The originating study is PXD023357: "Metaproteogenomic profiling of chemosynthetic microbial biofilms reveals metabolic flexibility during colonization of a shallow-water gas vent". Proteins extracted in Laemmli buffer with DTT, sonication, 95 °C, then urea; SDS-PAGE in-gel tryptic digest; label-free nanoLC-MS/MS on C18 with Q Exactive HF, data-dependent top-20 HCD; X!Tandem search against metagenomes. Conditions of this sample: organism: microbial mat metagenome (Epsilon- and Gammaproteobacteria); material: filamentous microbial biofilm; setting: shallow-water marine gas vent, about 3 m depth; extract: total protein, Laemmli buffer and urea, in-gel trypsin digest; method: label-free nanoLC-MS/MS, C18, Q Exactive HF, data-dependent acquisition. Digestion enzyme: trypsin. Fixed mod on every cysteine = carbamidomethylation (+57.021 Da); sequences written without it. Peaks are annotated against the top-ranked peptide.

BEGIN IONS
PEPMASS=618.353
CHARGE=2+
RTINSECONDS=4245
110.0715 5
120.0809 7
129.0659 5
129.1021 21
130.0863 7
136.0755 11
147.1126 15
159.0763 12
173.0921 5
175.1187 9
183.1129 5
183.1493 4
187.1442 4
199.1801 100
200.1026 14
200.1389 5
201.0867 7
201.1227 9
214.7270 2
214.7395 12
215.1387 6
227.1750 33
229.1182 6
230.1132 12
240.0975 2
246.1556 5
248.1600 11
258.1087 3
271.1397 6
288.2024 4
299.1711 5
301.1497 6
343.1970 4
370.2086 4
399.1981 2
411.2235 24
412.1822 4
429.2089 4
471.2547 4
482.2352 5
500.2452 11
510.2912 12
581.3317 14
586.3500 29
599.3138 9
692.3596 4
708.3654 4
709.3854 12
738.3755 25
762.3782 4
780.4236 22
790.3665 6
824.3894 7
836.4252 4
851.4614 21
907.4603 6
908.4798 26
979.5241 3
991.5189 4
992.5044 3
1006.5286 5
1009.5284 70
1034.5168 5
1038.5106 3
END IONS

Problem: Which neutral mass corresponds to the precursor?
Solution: It is 1234.691 Da, since (m/z − 1.00728) × 2 gives that value.

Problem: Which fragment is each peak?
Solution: 199.1801: a2 | 1009.5284: y10 | 227.1750: b2 | 908.4798: y9 | 411.2235: y3 | 780.4236: y7 | 129.1021: y1-H2O | 851.4614: y8 | 147.1126: y1 | 581.3317: y5 | 200.1026: int(AQ) | 510.2912: y4 | 159.0763: int(TG) | 709.3854: y6 | 230.1132: int(TGA) | 248.1600: y2 | 136.0755: Imm-Y | 130.0863: y1-NH3 | 301.1497: int(TGAA) | 271.1397: int(AAQ) | 215.1387: int(IT) | 129.0659: int(GA) | 299.1711: int(QAV) | 343.1970: int(ITGA) | 991.5189: y10-H2O | 370.2086: int(AQAV) | 692.3596: y6-NH3 | 187.1442: int(IT-CO) | 992.5044: y10-NH3

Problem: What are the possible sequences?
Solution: LITGAAQAVYTK (prob. 99%)

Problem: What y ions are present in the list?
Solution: y1, y2, y3, y4, y5, y6, y7, y8, y9 and y10.

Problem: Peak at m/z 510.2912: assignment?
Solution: Identity of m/z 510.2912: y4 - the last 4 residues (VYTK), charge 1+.

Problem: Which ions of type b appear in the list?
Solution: b2.